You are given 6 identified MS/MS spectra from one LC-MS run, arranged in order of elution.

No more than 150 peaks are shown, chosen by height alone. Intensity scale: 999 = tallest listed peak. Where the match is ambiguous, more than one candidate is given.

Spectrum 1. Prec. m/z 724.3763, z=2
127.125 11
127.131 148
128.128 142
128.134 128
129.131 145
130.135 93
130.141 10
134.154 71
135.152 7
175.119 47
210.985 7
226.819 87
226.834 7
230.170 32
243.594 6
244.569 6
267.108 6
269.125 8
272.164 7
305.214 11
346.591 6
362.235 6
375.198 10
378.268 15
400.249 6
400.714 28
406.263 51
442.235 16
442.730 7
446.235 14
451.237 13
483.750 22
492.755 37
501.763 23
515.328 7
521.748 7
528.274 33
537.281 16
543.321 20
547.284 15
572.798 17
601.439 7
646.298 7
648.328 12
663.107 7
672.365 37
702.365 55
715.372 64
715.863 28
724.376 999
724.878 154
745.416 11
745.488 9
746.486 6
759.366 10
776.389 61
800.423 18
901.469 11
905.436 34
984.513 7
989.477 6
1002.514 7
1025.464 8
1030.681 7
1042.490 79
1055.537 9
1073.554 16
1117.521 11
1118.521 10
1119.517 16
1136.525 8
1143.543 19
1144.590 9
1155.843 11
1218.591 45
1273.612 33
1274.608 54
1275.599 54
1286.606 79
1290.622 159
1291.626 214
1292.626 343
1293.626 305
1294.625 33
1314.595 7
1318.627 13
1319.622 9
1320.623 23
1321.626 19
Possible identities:
- (+304.21)-THEQTTAAER, 99%
Modified residues: a TMTpro tag on the N-terminus | Molecular formula: C53[13C]7H99N17[15N]2O22 | Precursor mass error: -0.5 ppm | Explained intensity: 60% | Backbone bonds with an ion: 9 of 9
Annotated peaks:
mz,ion
175.119,y(1)
375.198,y(3)
446.235,y(4)
547.284,y(5)
648.328,y(6)
776.389,y(7)
905.436,y(8)
1042.490,y(9)
521.748,y(9)++
406.263,b(1)
543.321,b(2)
672.365,b(3)
800.423,b(4)
901.469,b(5)
451.237,b(5)++
1002.514,b(6)
501.763,b(6)++
1073.554,b(7)
537.281,b(7)++
1144.590,b(8)
572.798,b(8)++
759.366,y(7)-NH3
1025.464,y(9)-NH3
442.235,b(5)-H2O++
442.730,b(5)-NH3++
984.513,b(6)-H2O
492.755,b(6)-H2O++
1055.537,b(7)-H2O
528.274,b(7)-H2O++
378.268,a(1)
515.328,a(2)
715.372,p-H2O++
715.863,p-NH3++
724.376,p++
305.214,cleaved tag
127.125,reporter ion
127.131,reporter ion
128.128,reporter ion
128.134,reporter ion
129.131,reporter ion
130.135,reporter ion
130.141,reporter ion
134.154,reporter ion
135.152,reporter ion
724.878,p++ 13C

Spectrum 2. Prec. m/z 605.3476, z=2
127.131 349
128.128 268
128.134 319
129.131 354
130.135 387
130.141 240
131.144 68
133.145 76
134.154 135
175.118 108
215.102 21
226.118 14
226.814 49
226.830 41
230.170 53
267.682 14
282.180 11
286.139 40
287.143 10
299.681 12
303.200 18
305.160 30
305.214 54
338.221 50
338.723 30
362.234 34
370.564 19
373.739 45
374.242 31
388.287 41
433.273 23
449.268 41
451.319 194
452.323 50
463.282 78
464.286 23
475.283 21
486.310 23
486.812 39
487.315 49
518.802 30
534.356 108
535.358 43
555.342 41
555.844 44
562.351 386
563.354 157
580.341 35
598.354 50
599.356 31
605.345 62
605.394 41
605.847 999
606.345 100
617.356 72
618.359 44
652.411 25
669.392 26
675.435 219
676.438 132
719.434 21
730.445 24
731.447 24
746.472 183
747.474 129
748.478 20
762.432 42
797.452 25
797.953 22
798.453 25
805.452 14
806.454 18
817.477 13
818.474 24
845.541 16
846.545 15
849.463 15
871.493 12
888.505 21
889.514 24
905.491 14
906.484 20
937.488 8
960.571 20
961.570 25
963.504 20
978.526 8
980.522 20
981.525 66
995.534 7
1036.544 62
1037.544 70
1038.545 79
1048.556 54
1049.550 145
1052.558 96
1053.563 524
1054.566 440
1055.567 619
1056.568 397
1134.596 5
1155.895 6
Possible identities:
- (+304.21)-GSPALSAFR, 90%
Modified residues: a TMTpro tag on the N-terminus | Molecular formula: C48[13C]7H89N13[15N]2O15 | Precursor mass error: -2.6 ppm | Explained intensity: 28% | Backbone bonds with an ion: 7 of 8
Annotated peaks:
mz,ion
175.118,y(1)
362.234,b(1)
449.268,b(2)
617.356,b(4)
730.445,b(5)
817.477,b(6)
888.505,b(7)
305.160,y(2)-NH3
605.345,p++
305.214,cleaved tag
127.131,reporter ion
128.128,reporter ion
128.134,reporter ion
129.131,reporter ion
130.135,reporter ion
130.141,reporter ion
131.144,reporter ion
133.145,reporter ion
134.154,reporter ion
618.359,b(4) 13C

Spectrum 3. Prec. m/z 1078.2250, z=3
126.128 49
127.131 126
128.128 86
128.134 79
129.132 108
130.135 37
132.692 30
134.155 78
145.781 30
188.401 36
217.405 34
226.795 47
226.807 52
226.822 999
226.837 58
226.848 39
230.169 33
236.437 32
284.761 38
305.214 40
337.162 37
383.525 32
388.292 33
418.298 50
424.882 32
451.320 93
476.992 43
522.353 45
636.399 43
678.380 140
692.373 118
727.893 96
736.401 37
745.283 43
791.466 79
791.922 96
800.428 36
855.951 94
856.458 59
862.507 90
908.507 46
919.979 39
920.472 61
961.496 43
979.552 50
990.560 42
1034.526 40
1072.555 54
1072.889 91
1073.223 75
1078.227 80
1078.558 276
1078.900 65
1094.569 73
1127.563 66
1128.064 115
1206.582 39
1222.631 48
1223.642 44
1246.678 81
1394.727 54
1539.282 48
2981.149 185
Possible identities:
- (+304.21)-LMEIAQQQHAQQQTAGADASANNAK(+304.21), 99%
Modified residues: a TMTpro tag on the N-terminus and a TMTpro tag on K25 | Molecular formula: C122[13C]14H224N38[15N]4O46S | Precursor mass error: -0.6 ppm | Explained intensity: 61% | Backbone bonds with an ion: 20 of 24
Annotated peaks:
mz,ion
451.320,y(1)
522.353,y(2)
636.399,y(3)
908.507,y(6)
979.552,y(7)
1094.569,y(8)
1222.631,y(10)
1394.727,y(12)
418.298,b(1)
678.380,b(3)
791.466,b(4)
862.507,b(5)
990.560,b(6)
1246.678,b(8)
692.373,b(9)++
727.893,b(10)++
791.922,b(11)++
855.951,b(12)++
919.979,b(13)++
1034.526,b(16)++
1127.563,b(18)++
1206.582,b(20)++
961.496,b(14)-H2O++
1072.555,p-NH3+++
1078.227,p+++
337.162,int QHA
305.214,cleaved tag
126.128,reporter ion
127.131,reporter ion
128.128,reporter ion
128.134,reporter ion
129.132,reporter ion
130.135,reporter ion
134.155,reporter ion
856.458,b(12)++ 13C
1072.889,p-NH3+++ 13C
1073.223,p-NH3+++ 13C2
1078.558,p+++ 13C
1078.900,p+++ 13C2
1128.064,b(18)++ 13C
1223.642,y(10) 13C

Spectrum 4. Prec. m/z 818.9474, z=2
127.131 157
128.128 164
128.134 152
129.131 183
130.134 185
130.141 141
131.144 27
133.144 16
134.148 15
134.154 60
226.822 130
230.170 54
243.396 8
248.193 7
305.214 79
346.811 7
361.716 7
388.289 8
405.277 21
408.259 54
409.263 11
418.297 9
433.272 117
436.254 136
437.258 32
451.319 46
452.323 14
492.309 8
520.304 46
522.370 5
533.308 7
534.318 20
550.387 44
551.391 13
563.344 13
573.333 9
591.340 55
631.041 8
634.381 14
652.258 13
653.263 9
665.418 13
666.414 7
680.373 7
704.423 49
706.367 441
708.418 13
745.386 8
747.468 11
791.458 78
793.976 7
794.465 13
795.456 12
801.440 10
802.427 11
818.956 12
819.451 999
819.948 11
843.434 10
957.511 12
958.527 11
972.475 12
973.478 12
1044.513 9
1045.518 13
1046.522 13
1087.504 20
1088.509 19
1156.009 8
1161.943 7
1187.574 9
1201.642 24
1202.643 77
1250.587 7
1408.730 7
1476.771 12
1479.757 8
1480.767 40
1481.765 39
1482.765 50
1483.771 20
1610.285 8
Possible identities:
- (+304.21)-MPFYEDVK(+304.21), 99%
Modified residues: a TMTpro tag on the N-terminus and a TMTpro tag on K8 | Molecular formula: C64[13C]14H119N11[15N]4O20S | Precursor mass error: -1.5 ppm | Explained intensity: 40% | Backbone bonds with an ion: 7 of 7
Annotated peaks:
mz,ion
451.319,y(1)
550.387,y(2)
665.418,y(3)
794.465,y(4)
957.511,y(5)
1201.642,y(7)
436.254,b(1)
533.308,b(2)
680.373,b(3)
843.434,b(4)
972.475,b(5)
1087.504,b(6)
408.259,a(1)
652.258,int PFYED
305.214,cleaved tag
127.131,reporter ion
128.128,reporter ion
128.134,reporter ion
129.131,reporter ion
130.134,reporter ion
130.141,reporter ion
131.144,reporter ion
133.144,reporter ion
134.148,reporter ion
134.154,reporter ion
409.263,a(1) 13C
437.258,b(1) 13C
452.323,y(1) 13C
551.391,y(2) 13C
653.263,int PFYED 13C
973.478,b(5) 13C
1088.509,b(6) 13C

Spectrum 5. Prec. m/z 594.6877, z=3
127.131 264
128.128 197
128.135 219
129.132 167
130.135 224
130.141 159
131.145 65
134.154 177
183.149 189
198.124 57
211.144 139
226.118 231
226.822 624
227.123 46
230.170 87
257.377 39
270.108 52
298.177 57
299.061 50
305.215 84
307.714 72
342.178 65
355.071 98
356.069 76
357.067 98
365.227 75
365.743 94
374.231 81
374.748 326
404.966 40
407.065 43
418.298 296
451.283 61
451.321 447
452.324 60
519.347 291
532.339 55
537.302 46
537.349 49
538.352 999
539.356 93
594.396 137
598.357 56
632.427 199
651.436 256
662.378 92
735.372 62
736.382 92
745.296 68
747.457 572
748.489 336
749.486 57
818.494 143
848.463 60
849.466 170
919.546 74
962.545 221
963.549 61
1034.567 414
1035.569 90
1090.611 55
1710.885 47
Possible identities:
- (+304.21)-LTLDATDPLSK(+304.21), 99%
Modified residues: a TMTpro tag on the N-terminus and a TMTpro tag on K11 | Molecular formula: C67[13C]14H138N14[15N]4O25 | Precursor mass error: -1.1 ppm | Explained intensity: 68% | Backbone bonds with an ion: 10 of 10
Annotated peaks:
mz,ion
451.321,y(1)
538.352,y(2)
651.436,y(3)
748.489,y(4)
374.748,y(4)++
418.298,b(1)
519.347,b(2)
632.427,b(3)
747.457,b(4)
818.494,b(5)
919.546,b(6)
1034.567,b(7)
365.743,y(4)-H2O++
183.149,int PL-CO
211.144,int PL
298.177,int PLS
305.215,cleaved tag
127.131,reporter ion
128.128,reporter ion
128.135,reporter ion
129.132,reporter ion
130.135,reporter ion
130.141,reporter ion
131.145,reporter ion
134.154,reporter ion
452.324,y(1) 13C
539.356,y(2) 13C
749.486,y(4) 13C
1035.569,b(7) 13C

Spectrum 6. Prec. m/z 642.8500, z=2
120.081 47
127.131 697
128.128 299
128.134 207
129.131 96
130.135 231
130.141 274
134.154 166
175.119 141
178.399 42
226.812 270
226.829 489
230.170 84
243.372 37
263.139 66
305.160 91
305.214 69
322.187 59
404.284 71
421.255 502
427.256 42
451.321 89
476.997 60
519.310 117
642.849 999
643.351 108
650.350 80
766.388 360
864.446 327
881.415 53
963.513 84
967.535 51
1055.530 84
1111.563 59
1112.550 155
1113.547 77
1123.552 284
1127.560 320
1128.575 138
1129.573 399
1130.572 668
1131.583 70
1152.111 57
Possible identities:
- (+304.21)-VDMVDVFR, 99%
Modified residues: a TMTpro tag on the N-terminus | Molecular formula: C51[13C]7H94N12[15N]2O16S | Precursor mass error: -1.1 ppm | Explained intensity: 59% | Backbone bonds with an ion: 6 of 7
Annotated peaks:
mz,ion
175.119,y(1)
322.187,y(2)
421.255,y(3)
766.388,y(6)
881.415,y(7)
404.284,b(1)
519.310,b(2)
650.350,b(3)
864.446,b(5)
963.513,b(6)
305.160,y(2)-NH3
642.849,p++
120.081,immonium F
305.214,cleaved tag
127.131,reporter ion
128.128,reporter ion
128.134,reporter ion
129.131,reporter ion
130.135,reporter ion
130.141,reporter ion
134.154,reporter ion
643.351,p++ 13C

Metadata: Enzymatic digestion was performed using trypsin. Note that the instrument was Orbitrap Fusion Lumos.